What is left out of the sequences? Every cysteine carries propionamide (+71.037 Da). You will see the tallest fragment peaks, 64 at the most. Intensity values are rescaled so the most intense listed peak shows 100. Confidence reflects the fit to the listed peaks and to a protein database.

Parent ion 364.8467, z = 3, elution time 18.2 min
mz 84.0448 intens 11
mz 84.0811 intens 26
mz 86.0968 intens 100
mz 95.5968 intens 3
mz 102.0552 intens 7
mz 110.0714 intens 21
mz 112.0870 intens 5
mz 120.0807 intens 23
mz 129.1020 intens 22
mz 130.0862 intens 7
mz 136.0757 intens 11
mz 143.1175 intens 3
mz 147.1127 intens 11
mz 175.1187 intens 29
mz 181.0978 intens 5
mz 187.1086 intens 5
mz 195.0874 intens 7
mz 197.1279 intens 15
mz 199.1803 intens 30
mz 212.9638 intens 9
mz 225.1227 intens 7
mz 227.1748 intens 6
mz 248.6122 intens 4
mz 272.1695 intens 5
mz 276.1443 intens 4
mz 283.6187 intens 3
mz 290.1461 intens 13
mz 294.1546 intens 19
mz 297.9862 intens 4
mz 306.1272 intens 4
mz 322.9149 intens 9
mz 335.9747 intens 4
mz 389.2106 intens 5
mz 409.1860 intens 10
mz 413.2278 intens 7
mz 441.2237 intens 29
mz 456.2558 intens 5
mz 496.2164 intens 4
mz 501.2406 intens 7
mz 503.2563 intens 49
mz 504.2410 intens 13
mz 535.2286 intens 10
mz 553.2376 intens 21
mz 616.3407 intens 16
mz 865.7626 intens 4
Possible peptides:
1. HGVFVGSAM[Dioxidation]R [90%]
Modifications: dioxidation on M9 | Chemical formula: C46H73N15O14S | Theoretical neutral mass: 1091.5182 Da | Precursor error: +0.1 ppm | Backbone bonds with an ion: 7 of 9 | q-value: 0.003 | Protein: Phosphoenolpyruvate carboxykinase [GTP], mitochondrial (PCK2, F1MDS3) | Location: 470-479 | Organism: Bos taurus | Observed mass: 1091.518 Da
Annotated peaks: 110.0714 (immonium H), 112.0870 (immonium R-NH3), 120.0807 (immonium F), 175.1187 (y1), 195.0874 (b2), 248.6122 (y4²⁺), 276.1443 (b3-H2O), 294.1546 (b3), 409.1860 (y3), 413.2278 (a4), 441.2237 (b4), 496.2164 (y4), 535.2286 (y5-H2O), 553.2376 (y5)

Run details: The sample comes from Bos taurus. Proteolysis: trypsin. The experiment used Q Exactive HF as its mass spectrometer.